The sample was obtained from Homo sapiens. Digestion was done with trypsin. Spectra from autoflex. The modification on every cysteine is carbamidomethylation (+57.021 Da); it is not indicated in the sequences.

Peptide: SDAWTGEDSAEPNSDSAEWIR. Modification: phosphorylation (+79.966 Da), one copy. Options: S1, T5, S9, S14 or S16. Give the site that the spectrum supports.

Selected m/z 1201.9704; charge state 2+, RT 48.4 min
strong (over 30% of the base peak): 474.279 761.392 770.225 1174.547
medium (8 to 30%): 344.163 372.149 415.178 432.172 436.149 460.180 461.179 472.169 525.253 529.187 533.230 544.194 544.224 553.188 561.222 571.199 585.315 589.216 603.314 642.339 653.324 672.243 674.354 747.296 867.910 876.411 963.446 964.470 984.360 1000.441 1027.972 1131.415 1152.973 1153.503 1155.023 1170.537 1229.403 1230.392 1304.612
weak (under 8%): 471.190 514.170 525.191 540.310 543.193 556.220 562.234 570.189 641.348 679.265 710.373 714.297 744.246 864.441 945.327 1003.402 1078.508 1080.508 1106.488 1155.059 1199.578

The site turns out to be S9: SDAWTGEDS[+79.9663]AEPNSDSAEWIR. Supporting ion data: b5 at 561.222 and b7 at 747.296. Fit: S9, not T5. y8 at 963.446, y10 at 1174.547 and b11 at 1229.403 can be matched with the modification on S9, but not with it on S14. On the basis of y6 at 761.392, y8 at 963.446 and y10 at 1174.547, the site that fits is S9, not S16.

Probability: 98%
Labelled peaks:
1174.547,y10
761.392,y6
474.279,y3
747.296,b7
963.446,y8
561.222,b5
876.411,y7
460.180,b4
603.314,y4
1131.415,b11-H3PO4
1152.973,prec-H3PO4 2+
674.354,y5
1229.403,b11
585.315,y4-H2O
533.230,a5